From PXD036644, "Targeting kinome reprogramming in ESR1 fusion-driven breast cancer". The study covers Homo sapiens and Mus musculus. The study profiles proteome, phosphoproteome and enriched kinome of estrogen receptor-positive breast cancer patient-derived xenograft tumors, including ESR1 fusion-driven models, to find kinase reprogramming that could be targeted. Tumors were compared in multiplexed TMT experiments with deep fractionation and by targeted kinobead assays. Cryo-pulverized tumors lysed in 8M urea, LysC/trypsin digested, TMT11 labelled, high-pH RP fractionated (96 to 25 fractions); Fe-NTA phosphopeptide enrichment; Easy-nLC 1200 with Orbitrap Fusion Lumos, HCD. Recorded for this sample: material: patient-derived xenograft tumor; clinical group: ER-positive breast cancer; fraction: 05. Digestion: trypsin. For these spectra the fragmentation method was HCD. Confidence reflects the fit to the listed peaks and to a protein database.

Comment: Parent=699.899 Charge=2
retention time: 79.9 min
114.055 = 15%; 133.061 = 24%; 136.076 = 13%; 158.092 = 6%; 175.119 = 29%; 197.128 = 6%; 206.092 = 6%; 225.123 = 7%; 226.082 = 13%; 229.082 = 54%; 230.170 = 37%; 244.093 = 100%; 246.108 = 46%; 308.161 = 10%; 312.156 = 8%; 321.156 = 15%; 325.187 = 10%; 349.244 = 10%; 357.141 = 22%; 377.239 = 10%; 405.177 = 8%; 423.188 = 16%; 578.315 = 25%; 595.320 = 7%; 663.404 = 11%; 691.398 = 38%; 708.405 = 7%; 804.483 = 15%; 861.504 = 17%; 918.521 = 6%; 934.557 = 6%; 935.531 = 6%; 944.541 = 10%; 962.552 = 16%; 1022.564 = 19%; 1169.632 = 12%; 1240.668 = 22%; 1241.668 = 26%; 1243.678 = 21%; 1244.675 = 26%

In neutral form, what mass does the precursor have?
(m/z − 1.00728) × 2 = 1397.783 Da.

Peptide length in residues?
10 residues long.

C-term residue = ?
R (arginine).

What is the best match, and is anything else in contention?
[TMT6plex]-FSNLLGTVYR (prob. 0.99)

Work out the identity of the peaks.
136.076 Imm-Y, 158.092 y1-NH3, 175.119 y1, 230.170 cleaved tag, 321.156 y2-NH3, 349.244 a1, 377.239 b1, 578.315 b3, 595.320 y5, 663.404 a4, 691.398 b4, 708.405 y6, 804.483 b5, 861.504 b6, 934.557 a7, 935.531 y8, 944.541 b7-H2O, 962.552 b7, 1022.564 y9

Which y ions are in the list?
y1, y5, y6, y8 and y9.